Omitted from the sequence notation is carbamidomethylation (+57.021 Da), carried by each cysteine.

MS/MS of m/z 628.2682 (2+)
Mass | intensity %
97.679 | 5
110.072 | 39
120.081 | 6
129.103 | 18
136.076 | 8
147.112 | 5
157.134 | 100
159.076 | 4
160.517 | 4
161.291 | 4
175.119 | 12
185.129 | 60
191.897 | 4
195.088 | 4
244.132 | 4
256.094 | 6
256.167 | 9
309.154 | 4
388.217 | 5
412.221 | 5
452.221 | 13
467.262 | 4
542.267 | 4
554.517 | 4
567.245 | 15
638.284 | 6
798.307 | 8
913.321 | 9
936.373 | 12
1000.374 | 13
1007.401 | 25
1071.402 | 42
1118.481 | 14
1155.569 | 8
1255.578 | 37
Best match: AIASDCADGM[Oxidation]TK
Certainty: high, 99%
Runners-up: none in contention
Molecular formula: C48H82N14O21S2
Monoisotopic mass: 1254.5220 Da
Share of listed intensity explained: 60%
Bond coverage: 7 of 11
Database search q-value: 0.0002
Measured neutral mass: 1254.522 Da
Peak identities: 147.112: y1 +K, 452.221: y4 +GM[Oxidation]T, 567.245: y5 +D, 638.284: y6 +A, 798.307: y7 +C, 1000.374: y9 +SD, 1071.402: y10 +A, 185.129: b2 +AI, 256.167: b3 +A, 129.103: y1-18, 388.217: y4-64, 936.373: y9-64, 157.134: a2, 159.076: int AS

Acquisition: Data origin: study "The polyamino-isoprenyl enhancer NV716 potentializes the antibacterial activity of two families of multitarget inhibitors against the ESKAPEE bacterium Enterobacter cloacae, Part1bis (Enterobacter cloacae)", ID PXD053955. Organism: Enterobacter cloacae. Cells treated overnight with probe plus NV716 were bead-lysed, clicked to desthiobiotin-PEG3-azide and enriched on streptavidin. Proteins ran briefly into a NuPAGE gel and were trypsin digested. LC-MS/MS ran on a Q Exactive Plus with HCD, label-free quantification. Sample conditions: strain: ATCC 23355; material: cell lysate; extract: streptavidin enrichment of click-labelled proteins. Protease used: trypsin. The spectra were recorded on Q Exactive Plus. Fragments with a clear isotope pattern were recalculated as singly charged ions.